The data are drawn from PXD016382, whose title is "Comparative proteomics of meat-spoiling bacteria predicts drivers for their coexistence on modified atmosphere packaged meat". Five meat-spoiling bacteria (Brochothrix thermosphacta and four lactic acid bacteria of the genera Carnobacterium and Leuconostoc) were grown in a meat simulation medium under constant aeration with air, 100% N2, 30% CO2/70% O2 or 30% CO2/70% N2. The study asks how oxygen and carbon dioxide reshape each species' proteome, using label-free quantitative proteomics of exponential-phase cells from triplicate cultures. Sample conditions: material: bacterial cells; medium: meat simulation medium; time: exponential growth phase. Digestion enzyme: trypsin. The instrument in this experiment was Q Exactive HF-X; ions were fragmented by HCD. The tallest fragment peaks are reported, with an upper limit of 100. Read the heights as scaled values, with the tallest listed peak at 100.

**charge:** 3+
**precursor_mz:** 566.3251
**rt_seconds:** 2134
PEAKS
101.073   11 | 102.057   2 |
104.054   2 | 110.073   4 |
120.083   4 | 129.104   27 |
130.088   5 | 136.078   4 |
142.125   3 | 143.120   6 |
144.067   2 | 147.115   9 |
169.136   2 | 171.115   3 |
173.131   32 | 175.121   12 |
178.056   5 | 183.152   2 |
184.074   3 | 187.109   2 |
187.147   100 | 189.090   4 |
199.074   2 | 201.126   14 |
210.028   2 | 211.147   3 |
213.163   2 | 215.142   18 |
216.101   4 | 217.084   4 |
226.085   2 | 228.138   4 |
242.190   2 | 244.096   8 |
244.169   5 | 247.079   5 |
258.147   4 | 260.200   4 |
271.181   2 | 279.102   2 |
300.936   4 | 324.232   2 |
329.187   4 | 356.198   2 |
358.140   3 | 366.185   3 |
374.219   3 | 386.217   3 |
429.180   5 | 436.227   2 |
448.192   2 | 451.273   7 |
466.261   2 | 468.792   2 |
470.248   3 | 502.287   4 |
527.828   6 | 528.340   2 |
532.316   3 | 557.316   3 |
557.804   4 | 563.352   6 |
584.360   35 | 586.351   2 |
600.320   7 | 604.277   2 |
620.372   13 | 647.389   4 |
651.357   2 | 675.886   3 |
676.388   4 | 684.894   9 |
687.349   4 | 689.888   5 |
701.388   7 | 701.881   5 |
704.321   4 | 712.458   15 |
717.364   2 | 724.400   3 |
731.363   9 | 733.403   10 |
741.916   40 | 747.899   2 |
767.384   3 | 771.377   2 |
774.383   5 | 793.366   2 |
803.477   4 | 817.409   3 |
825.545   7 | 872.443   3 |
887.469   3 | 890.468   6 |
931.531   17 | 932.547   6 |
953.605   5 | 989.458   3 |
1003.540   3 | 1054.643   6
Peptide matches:
1. TLNENATQIKPIQAR: firm
Formula: C72H125N23O24 | Calculated mass: 1695.9268 Da | Matched intensity: 51% | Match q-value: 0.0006 | Observed mass: 1695.953 Da | Stretches of unproven order: T1-L2, P11-I12, Q13-A14
What each peak is: 101.073: Imm-Q | 102.057: Imm-E | 175.121: y1 | 183.152: internal PI-CO | 187.147: a2 | 211.147: internal PI | 215.142: b2 | 216.101: internal NE-CO | 226.085: internal NE-H2O | 228.138: internal LN | 242.190: internal IK | 244.096: internal NE | 329.187: b3 | 358.140: internal NEN | 374.219: y3 | 429.180: internal NENA | 468.792: y8-NH3(2+) | 527.828: y9(2+) | 563.352: y10(2+) | 584.360: y5 | 620.372: y11(2+) | 675.886: y12-H2O(2+) | 676.388: y12-H2O(2+) iso1 | 684.894: y12(2+) | 712.458: y6 | 733.403: y13-NH3(2+) | 741.916: y13(2+) | 825.545: y7 | 953.605: y8 | 1054.643: y9
Likely co-fragmented peptide: MDLSSPAAADR (2+), giving 247.079: b2 | 600.320: y6 | 687.349: y7 | 774.383: y8 | 887.469: y9